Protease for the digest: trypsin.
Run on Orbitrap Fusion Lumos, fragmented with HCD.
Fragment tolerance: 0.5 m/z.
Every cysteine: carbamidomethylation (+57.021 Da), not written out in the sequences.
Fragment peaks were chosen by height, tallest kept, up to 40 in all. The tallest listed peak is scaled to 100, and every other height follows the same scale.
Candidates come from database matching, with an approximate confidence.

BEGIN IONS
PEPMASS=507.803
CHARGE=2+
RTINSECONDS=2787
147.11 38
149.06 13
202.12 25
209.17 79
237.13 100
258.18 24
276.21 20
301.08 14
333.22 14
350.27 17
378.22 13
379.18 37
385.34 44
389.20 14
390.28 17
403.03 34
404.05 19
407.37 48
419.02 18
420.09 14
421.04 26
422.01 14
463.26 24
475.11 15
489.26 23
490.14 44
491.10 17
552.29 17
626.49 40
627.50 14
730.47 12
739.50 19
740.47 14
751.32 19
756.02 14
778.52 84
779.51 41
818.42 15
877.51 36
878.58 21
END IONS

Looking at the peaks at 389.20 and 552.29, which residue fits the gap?
Gap 163.09: tyrosine (Y), residue mass 163.06.

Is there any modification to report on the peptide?
No modification to report.

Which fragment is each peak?
147.11 = y1+ +K, 276.21 = y2+ +E, 389.20 = y3+ +I, 552.29 = y4+ +Y, 778.52 = y6+ +LI, 877.51 = y7+ +V, 237.13 = b2+ +HV, 350.27 = b3+ +L, 463.26 = b4+ +I, 626.49 = b5+ +Y, 739.50 = b6+ +I, 258.18 = y2-H2O+, 209.17 = a2+, 333.22 = y5++ or b3-NH3+, 627.50 = b5+ M+1, 779.51 = y6+ M+1, 878.58 = y7+ M+1

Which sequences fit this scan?
HVLIYIEK
Assignment confidence: firm